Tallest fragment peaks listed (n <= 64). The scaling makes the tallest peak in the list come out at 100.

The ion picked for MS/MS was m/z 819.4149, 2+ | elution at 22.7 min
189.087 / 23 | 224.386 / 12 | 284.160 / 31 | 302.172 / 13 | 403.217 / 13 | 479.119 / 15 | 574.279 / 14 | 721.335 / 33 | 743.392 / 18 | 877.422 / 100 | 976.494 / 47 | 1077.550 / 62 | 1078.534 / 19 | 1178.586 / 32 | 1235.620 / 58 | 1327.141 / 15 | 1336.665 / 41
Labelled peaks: y7 (721.335), y9 (877.422), y10 (976.494), y11 (1077.550), y12 (1178.586), y13 (1235.620), y14 (1336.665), b2 (189.087), b3 (302.172), b4 (403.217), b3-H2O (284.160), b8-H2O (743.392)
Ranking:
* TSLTGTTVGVDVSGSEK	high
Modified residues: none | Theoretical neutral mass: 1636.8156 Da | Residues whose order the peaks leave open: T1-S2, G9-V10, D11-K17

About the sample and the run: The analysed material came from Nicotiana benthamiana. Experimental condition: material: leaf; treatment: biotin labelling; extract: streptavidin enrichment of biotinylated proteins. Digestion was done with trypsin. The peptide ions were fragmented by HCD; the mass spectrometer was Q Exactive.